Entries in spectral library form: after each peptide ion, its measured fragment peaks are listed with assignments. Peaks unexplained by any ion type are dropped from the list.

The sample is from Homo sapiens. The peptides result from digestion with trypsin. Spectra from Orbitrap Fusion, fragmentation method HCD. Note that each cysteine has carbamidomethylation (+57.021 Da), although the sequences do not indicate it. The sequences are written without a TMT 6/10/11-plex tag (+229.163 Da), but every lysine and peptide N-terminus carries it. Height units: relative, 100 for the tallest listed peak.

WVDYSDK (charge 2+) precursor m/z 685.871
- 136.075 <3> imm(Y)
- 159.092 <1> imm(W)
- 230.169 <100> intact tag
- 376.274 <40> y1
- 388.254 <16> a1
- 416.248 <31> b1
- 487.322 <4> a2
- 491.300 <7> y2
- 515.316 <11> b2
- 578.335 <11> y3
- 630.342 <39> b3
- 676.860 <2> precursor-18^2+
- 741.394 <27> y4
- 765.413 <3> a4
- 793.400 <6> b4
- 856.422 <16> y5
- 880.436 <3> b5
- 955.490 <15> y6
- 995.466 <14> b6
Posterior probability: 0.99

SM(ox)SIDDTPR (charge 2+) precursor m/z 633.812
- 158.093 <5> y1-17
- 175.119 <27> y1
- 230.170 <43> intact tag
- 255.144 <25> y2-17
- 272.171 <25> y2
- 289.206 <20> a1
- 317.201 <9> b1
- 356.191 <4> y3-17
- 373.218 <43> y3
- 400.240 <3> b2-64
- 470.235 <3> y4-18
- 487.271 <8> b3-64
- 488.243 <22> y4
- 600.352 <6> b4-64
- 601.811 <100> precursor-64^2+
- 715.380 <20> b5-64
- 716.370 <9> y6
- 779.383 <2> b5
- 803.392 <4> y7
- 830.408 <41> b6-64
- 886.424 <6> y8-64
- 887.427 <6> y8-64 iso1
- 894.407 <7> b6
- 931.452 <8> b7-64
- 995.461 <4> b7
Posterior probability: 0.99

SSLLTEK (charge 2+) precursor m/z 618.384
- 230.169 <100> intact tag
- 289.206 <7> a1
- 317.201 <17> b1
- 376.278 <39> y1
- 386.223 <3> b2-18
- 404.232 <23> b2
- 487.308 <4> y2-18
- 489.323 <15> a3
- 499.308 <2> b3-18
- 505.318 <15> y2
- 517.317 <31> b3
- 602.404 <3> a4
- 606.364 <30> y3
- 609.379 <8> precursor-18^2+
- 630.401 <22> b4
- 703.448 <2> a5
- 719.449 <18> y4
- 731.449 <12> b5
- 832.524 <9> y5
- 842.482 <3> b6-18
- 860.492 <12> b6
- 919.562 <12> y6
Posterior probability: 0.99

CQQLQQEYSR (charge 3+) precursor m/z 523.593
- 136.075 <40> imm(Y)
- 158.092 <22> y1-17
- 175.119 <44> y1
- 230.114 <6> internal-QE-28
- 230.169 <83> intact tag
- 240.096 <32> internal-QE-18
- 245.124 <19> y2-17
- 258.107 <5> internal-QE
- 262.150 <23> y2
- 332.656 <5> y5-18^2+
- 362.205 <10> a1
- 390.200 <69> b1
- 396.683 <6> y6-18^2+
- 408.183 <7> y3-17
- 425.213 <33> y3
- 490.263 <13> a2
- 501.229 <10> b2-17
- 518.258 <73> b2
- 554.254 <26> y4
- 618.320 <37> a3
- 629.292 <6> b3-17
- 646.315 <100> b3
- 664.305 <10> y5-18
- 665.287 <21> y5-17
- 682.313 <53> y5
- 759.402 <13> b4
- 792.367 <9> y6-18
- 793.347 <34> y6-17
- 810.373 <34> y6
- 923.460 <10> y7
Posterior probability: 0.99

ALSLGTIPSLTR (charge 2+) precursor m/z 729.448
- 158.092 <5> y1-17
- 175.119 <24> y1
- 230.170 <100> intact tag
- 273.212 <16> a1
- 301.207 <25> b1
- 386.297 <3> a2
- 399.224 <3> internal-TIPS
- 414.290 <9> b2
- 501.319 <12> b3
- 556.309 <7> y5-17
- 573.335 <10> y5
- 614.398 <6> b4
- 671.428 <8> b5
- 720.438 <3> precursor-18^2+
- 754.456 <3> b6-18
- 772.472 <17> b6
- 844.493 <7> y8
- 867.560 <4> b7-18
- 885.558 <5> b7
- 957.562 <5> y9
- 1044.598 <12> y10
- 1157.672 <9> y11
Posterior probability: 0.99